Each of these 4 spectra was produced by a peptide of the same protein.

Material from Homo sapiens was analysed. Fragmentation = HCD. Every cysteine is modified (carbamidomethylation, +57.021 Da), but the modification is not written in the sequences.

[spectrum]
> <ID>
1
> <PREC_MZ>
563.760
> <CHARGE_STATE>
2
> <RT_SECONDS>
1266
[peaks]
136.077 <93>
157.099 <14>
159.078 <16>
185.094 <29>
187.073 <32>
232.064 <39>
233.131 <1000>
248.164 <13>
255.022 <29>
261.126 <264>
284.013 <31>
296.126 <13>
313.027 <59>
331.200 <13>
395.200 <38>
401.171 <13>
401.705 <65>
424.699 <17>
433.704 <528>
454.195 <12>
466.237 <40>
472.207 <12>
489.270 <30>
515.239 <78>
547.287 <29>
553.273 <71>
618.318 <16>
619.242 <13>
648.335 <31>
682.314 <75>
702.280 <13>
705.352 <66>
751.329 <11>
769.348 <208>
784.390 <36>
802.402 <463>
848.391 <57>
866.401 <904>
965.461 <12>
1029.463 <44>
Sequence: PYPSESAM(ox)TK (prob. 99%)
Fragment ions: a2 233.131 | y8 866.401 | y8(2+) 433.704 | y8-64 802.402 | b2 261.126 | y7 769.348 | imm Y 136.077 | y9(2+) 515.239 | y6 682.314 | y5 553.273 | y7-64 705.352 | y8-64(2+) 401.705 | y8-18 848.391 | y9 1029.463 | y4 466.237 | y3 395.200 | y5-64 489.270 | int PS 185.094 | y8-18(2+) 424.699 | y6-64 618.318 | int SA 159.078 | int PS-28 157.099 | int PSES 401.171 | y3-64 331.200 | int PSESAM(ox) 619.242 | y2 248.164 | y9-64 965.461 | int PSESA 472.207

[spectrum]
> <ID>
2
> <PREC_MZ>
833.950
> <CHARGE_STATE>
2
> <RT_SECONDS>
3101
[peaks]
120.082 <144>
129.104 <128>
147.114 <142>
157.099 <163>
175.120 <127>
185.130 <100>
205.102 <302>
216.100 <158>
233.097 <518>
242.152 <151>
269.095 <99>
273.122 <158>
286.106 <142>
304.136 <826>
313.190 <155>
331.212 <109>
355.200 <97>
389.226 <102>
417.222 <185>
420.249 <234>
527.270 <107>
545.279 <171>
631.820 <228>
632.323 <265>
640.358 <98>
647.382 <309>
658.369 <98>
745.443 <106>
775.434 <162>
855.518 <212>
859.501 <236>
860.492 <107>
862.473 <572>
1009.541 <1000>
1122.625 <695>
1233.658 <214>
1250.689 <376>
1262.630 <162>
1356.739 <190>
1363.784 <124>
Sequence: TMALQIFSQGGISSVK (prob. 99%)
Fragment ions: y10 1009.541 | b3 304.136 | y11 1122.625 | y9 862.473 | b2 233.097 | y12 1250.689 | y7 647.382 | a2 205.102 | y4 420.249 | y12-17 1233.658 | b4 417.222 | b5 545.279 | y8 775.434 | int SQG 273.122 | int SQ 216.100 | int ALQ 313.190 | int LQ 242.152 | imm F 120.082 | y1 147.114 | y1-18 129.104 | y13 1363.784 | b5-18 527.270 | a4 389.226 | int AL 185.130 | b6 658.369 | b6-18 640.358

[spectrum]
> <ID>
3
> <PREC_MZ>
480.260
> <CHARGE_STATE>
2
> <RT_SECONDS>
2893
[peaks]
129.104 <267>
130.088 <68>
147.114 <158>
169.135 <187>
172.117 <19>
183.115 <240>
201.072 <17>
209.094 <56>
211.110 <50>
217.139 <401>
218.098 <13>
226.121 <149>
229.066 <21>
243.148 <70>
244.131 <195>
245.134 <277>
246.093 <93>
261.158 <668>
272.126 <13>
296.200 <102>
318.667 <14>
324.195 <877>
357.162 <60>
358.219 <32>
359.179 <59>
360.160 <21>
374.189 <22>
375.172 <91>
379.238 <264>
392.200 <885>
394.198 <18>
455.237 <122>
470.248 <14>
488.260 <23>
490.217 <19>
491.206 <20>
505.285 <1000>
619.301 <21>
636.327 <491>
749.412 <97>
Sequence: (pyro)-QVLMIMNK (prob. 99%)
Fragment ions: y4 505.285 | y3 392.200 | b3 324.195 | y2 261.158 | y5 636.327 | int LM-28 217.139 | int LM 245.134 | y1-18 129.104 | a2 183.115 | y2-17 244.131 | y1 147.114 | b4 455.237 | a3 296.200 | y6 749.412 | int MN 246.093 | y3-17 375.172 | y2-18 243.148 | y1-17 130.088 | int IMN 359.179 | b2 211.110 | int LMI 358.219 | y4-17 488.260 | y3-18 374.189 | y5-17 619.301 | int MIMN 490.217 | y5(2+) 318.667 | int MN-28 218.098

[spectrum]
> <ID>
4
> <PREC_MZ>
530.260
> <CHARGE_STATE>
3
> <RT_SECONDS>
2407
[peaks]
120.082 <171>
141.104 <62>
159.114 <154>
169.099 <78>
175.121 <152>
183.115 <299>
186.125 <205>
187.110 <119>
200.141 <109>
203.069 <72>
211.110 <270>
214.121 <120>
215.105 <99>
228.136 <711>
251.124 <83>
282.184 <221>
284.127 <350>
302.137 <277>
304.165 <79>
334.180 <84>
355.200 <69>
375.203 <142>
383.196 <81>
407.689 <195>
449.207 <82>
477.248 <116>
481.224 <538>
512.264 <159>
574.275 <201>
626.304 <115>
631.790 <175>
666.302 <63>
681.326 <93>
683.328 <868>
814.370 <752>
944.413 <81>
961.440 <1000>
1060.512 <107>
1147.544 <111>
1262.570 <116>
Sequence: LNVDSVFMGNHAER (prob. 99%)
Fragment ions: y8 961.440 | y6 683.328 | y7 814.370 | b2 228.136 | y8(2+) 481.224 | int VDS-18 284.127 | int VDS 302.137 | b2-17 211.110 | int NV-28 186.125 | y10(2+) 574.275 | y7(2+) 407.689 | y11(2+) 631.790 | imm F 120.082 | y4 512.264 | int SV-28 159.114 | y1 175.121 | y3 375.203 | int NV 214.121 | int SV 187.110 | y11 1262.570 | y5 626.304 | y10 1147.544 | a2 200.141 | y9 1060.512 | int VD 215.105 | y12(2+) 681.326 | int SVF 334.180 | int DSVF 449.207 | y8-17 944.413 | y2 304.165 | int SV-18 169.099 | int DS 203.069 | y6-17 666.302

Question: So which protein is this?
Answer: Protein-glutamine gamma-glutamyltransferase E (TGM3, Q08188).

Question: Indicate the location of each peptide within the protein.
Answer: QVLMIMNK (39-46), PYPSESAMTK (62-71), TMALQIFSQGGISSVK (112-127), LNVDSVFMGNHAER (139-152).

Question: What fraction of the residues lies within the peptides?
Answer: Of 693 residues, they cover 48 (7%).